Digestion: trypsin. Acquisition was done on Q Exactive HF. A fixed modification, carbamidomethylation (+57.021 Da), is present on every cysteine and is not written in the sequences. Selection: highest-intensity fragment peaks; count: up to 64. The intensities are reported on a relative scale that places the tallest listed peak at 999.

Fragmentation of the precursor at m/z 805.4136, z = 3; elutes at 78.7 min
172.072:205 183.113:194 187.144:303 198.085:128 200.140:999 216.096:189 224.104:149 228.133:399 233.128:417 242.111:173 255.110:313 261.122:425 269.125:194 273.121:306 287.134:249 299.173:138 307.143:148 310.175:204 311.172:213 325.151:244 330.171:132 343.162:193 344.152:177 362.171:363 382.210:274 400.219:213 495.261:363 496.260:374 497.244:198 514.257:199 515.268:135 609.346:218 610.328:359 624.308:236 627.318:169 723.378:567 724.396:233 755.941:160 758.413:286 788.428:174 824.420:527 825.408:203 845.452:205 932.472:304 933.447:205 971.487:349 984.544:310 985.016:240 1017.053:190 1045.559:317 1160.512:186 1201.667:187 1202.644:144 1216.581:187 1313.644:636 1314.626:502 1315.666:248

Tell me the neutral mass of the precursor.
2413.219 Da, which is the difference m/z − 1.00728 multiplied by 3.

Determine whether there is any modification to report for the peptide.
No, none to report.

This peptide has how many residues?
The peptide has 22 residues.

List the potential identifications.
NIANTILPYTPGSTFTVENAYK
Confidence: 99%

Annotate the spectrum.
310.18 is y2; 495.26 is y4; 624.31 is y5; 723.38 is y6; 824.42 is y7; 971.49 is y8; 1216.58 is y11; 1313.64 is y12; 228.13 is b2; 299.17 is b3; 514.26 is b5; 496.26 is b5-H2O; 497.24 is b5-NH3; 609.35 is b6-H2O; 610.33 is b6-NH3; 200.14 is a2; 269.13 is ANT-H2O internal; 287.13 is ANT internal; 325.15 is VEN-H2O internal; 343.16 is VEN internal; 362.17 is PYT internal; 400.22 is IANT internal

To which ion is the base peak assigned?
m/z 200.140, ion a2, the first 2 residues (NI), charge 1+, minus CO.

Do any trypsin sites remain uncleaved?
None were missed.

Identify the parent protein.
Penicillin-binding protein 2a (pbp2a, Q8DNB6), residues 646 to 667.

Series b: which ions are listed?
b2, b3 and b5.